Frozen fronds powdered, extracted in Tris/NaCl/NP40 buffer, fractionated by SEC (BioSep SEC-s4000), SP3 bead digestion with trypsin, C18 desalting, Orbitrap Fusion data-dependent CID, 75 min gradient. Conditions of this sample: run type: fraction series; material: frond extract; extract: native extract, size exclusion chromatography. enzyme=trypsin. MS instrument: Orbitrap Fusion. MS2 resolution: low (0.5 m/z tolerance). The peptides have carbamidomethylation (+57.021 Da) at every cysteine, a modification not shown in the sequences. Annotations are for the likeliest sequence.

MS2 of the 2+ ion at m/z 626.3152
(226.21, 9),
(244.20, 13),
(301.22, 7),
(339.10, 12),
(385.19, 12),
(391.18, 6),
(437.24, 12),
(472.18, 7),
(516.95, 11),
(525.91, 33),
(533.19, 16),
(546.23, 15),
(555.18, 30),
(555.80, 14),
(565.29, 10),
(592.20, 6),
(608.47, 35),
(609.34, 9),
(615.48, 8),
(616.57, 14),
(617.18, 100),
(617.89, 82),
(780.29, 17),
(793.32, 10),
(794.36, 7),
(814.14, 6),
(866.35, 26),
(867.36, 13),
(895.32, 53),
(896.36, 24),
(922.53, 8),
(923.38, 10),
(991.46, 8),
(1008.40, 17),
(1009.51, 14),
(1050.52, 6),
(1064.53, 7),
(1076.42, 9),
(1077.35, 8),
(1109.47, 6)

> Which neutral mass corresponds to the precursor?
1250.616 Da, i.e. (m/z − 1.00728) × 2.

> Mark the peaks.
ion	m/z
y2 or b3	244.20
b4-H2O	339.10
y3	391.18
b5	472.18
y10-H2O^2	546.23
y10^2	555.18
y5	592.20
precursor-H2O^2	617.18
y7	780.29
y8	895.32
y8 13C	896.36
y9 or b10	1008.40
y10	1109.47

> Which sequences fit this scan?
AATIDSTNSFPK (99%)

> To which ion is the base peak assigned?
Peak at m/z 617.18, assigned precursor-H2O^2: the whole peptide after loss of water.

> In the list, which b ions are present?
b5.